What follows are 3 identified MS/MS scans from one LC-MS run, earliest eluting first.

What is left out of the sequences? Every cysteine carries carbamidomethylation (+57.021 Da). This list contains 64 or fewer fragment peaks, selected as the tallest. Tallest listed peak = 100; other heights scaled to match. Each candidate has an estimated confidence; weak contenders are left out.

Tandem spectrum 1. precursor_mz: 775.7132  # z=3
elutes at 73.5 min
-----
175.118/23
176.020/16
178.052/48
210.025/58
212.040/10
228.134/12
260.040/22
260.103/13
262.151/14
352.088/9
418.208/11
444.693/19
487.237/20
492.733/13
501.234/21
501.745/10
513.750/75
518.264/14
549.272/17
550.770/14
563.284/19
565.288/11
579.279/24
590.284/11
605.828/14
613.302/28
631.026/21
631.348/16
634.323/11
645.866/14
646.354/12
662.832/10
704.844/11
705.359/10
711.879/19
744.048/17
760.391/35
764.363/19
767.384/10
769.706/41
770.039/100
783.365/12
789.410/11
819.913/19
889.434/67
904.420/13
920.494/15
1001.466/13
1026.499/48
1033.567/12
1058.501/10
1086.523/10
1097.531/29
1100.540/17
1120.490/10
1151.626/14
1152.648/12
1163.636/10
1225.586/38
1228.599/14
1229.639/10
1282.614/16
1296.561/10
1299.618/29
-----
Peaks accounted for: 175.118 [y1 +R], 262.151 [y2 +S], 518.264 [y4 +QQ], 631.348 [y5 +L], 760.391 [y6 +E], 889.434 [y7 +E], 1026.499 [y8 +H], 513.750 [y8 2+], 1097.531 [y9 +A], 549.272 [y9 2+], 1225.586 [y11 +GA], 613.302 [y11 2+], 662.832 [y12 2+ +V], 819.913 [y15 2+ +SNL], 444.693 [b8 2+], 1001.466 [b9 +L], 501.234 [b9 2+], 1100.540 [b10 +V], 550.770 [b10 2+], 579.279 [b11 2+ +G], 1228.599 [b12 +A], 1299.618 [b13 +A], 783.365 [b15 2+ +HE], 904.420 [b17 2+ +EL], 767.384 [y14-H2O 2+], 1282.614 [b13-NH3], 769.706 [parent-H2O 3+], 770.039 [parent-NH3 3+], 228.134 [internal NL]
Top candidate: QSAERN(+0.98)SNLVGAAHEELQQSR [90%]; or QSAERNSN(+0.98)LVGAAHEELQQSR [5%]

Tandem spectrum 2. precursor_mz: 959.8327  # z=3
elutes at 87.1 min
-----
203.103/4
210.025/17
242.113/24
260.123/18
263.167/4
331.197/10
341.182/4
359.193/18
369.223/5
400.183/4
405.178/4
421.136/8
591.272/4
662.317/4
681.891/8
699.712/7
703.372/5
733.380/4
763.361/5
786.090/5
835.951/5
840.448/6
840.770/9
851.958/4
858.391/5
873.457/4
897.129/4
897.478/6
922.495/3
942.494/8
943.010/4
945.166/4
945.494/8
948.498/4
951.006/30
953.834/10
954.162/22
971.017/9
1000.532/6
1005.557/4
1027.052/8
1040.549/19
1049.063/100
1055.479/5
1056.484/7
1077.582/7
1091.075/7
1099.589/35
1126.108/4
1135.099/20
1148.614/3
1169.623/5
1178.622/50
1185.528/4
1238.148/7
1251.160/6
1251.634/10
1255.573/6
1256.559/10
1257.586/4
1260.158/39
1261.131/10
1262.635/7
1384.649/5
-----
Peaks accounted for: 369.223 [y3 +PPR], 263.167 [y4 2+ +R], 922.495 [y8], 703.372 [y12 2+], 851.958 [y15 2+ +PSL], 951.006 [y17 2+ +PT], 1000.532 [y18 2+ +V], 1049.063 [y19 2+ +P], 1099.589 [y20 2+ +T], 1135.099 [y21 2+ +A], 1178.622 [y22 2+ +S], 1260.158 [y23 2+ +Y], 873.457 [y24 3+ +V], 260.123 [b3 +STA], 359.193 [b4 +V], 1027.052 [b20 2+], 942.494 [y17-NH3 2+], 1040.549 [y19-NH3 2+], 1091.075 [y20-NH3 2+], 1126.108 [y21-H2O 2+], 1169.623 [y22-H2O 2+], 1251.160 [y23-H2O 2+], 1251.634 [y23-NH3 2+], 242.113 [b3-H2O], 341.182 [b4-H2O], 591.272 [b6-H2O], 662.317 [b7-H2O], 763.361 [b8-H2O], 331.197 [a4], 953.834 [parent-H2O 3+], 954.162 [parent-NH3 3+]
Top candidate: STAVYSATPVPTPSLPERTPGNERPPR [99%]

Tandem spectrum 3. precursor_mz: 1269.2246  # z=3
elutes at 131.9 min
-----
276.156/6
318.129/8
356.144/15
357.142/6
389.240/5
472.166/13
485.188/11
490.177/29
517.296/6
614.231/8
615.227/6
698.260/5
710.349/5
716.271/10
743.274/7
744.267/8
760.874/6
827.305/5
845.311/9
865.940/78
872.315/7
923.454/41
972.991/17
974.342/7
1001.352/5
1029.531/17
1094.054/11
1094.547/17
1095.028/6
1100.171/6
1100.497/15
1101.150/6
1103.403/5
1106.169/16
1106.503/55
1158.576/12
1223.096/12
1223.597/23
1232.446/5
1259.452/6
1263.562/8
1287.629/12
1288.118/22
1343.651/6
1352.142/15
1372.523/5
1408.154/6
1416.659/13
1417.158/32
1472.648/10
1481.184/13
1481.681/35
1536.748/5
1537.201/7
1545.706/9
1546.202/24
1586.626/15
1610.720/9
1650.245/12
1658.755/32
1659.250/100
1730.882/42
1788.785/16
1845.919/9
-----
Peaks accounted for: 276.156 [y2 +EK], 389.240 [y3 +L], 517.296 [y4 +Q], 710.349 [y11 2+], 760.874 [y12 2+ +T], 1730.882 [y14 +PL], 865.940 [y14 2+], 1845.919 [y15 +D], 923.454 [y15 2+], 972.991 [y16 2+ +V], 1029.531 [y17 2+ +L], 1094.054 [y18 2+ +E], 1158.576 [y19 2+ +E], 1223.096 [y20 2+ +E], 1287.629 [y21 2+ +E], 1352.142 [y22 2+ +E], 1416.659 [y23 2+ +E], 1481.184 [y24 2+ +E], 1545.706 [y25 2+ +E], 1658.755 [y27 2+ +PE], 318.129 [b3 +TES], 490.177 [b5 +GD], 716.271 [b7 +PE], 845.311 [b8 +E], 1103.403 [b10 +EE], 1232.446 [b11 +E], 1408.154 [y23-NH3 2+], 1537.201 [y25-NH3 2+], 1650.245 [y27-NH3 2+], 357.142 [b4-H2O], 472.166 [b5-H2O], 698.260 [b7-H2O], 827.305 [b8-H2O], 1263.562 [parent-NH3 3+], 356.144 [internal PEE], 485.188 [internal PEEE], 614.231 [internal PEEEE], 743.274 [internal PEEEEE], 1094.547 [y18 2+ M+1], 1223.597 [y20 2+ M+1], 1417.158 [y23 2+ M+1], 1481.681 [y24 2+ M+1], 1546.202 [y25 2+ M+1], 1659.250 [y27 2+ M+1]
Top candidate: TESGDPEEEEEEEEELVDPLTTVREQCEQLEK [99%]

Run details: Organisms in this study: Homo sapiens and Mus musculus. Proteins were proteolysed with trypsin. MS used: Q Exactive.